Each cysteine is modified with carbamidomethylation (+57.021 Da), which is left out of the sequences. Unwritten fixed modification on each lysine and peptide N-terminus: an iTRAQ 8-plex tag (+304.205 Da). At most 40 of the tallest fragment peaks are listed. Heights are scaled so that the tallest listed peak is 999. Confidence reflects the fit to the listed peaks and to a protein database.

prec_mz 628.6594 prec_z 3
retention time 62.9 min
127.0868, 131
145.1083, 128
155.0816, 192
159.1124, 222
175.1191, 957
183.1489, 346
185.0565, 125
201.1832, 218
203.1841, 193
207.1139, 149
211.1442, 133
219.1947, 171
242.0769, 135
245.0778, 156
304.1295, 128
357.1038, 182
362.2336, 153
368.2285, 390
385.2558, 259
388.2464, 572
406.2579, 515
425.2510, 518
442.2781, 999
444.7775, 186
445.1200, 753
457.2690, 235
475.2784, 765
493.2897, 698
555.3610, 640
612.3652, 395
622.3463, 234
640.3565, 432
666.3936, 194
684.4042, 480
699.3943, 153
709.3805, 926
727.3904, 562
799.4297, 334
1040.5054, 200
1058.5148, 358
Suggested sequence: TSFSVGSDDELGPIR, firm
Mods: only the fixed ones
Elemental formula: C74[13C]7H130N21[15N]O29
Monoisotopic mass: 1882.9579 Da
Intensity explained: 76%
Protein match: Rho GTPase-activating protein 35 (Arhgap35, P81128)
Observed mass: 1882.956 Da
Peak identities: int. GP-CO at 127.0868, int. GP at 155.0816, y1 at 175.1191, int. PI-CO at 183.1489, int. PI at 211.1442, int. DE at 245.0778, y3-NH3 at 368.2285, y3 at 385.2558, b1 at 406.2579, y4-NH3 at 425.2510, y4 at 442.2781, b2-H2O at 475.2784, b2 at 493.2897, y5 at 555.3610, a3 at 612.3652, b3-H2O at 622.3463, b3 at 640.3565, y6-H2O at 666.3936, y6 at 684.4042, a4 at 699.3943, b4-H2O at 709.3805, b4 at 727.3904, y7 at 799.4297, y10-H2O at 1040.5054, y10 at 1058.5148

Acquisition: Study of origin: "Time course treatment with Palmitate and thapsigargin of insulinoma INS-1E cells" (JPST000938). The sample comes from Rattus rattus. Sample details: material: INS-1E insulinoma cells; strain: INS-1E. Protease used: trypsin. Mass spectrometer: LTQ Orbitrap Velos. Fragmentation method: HCD.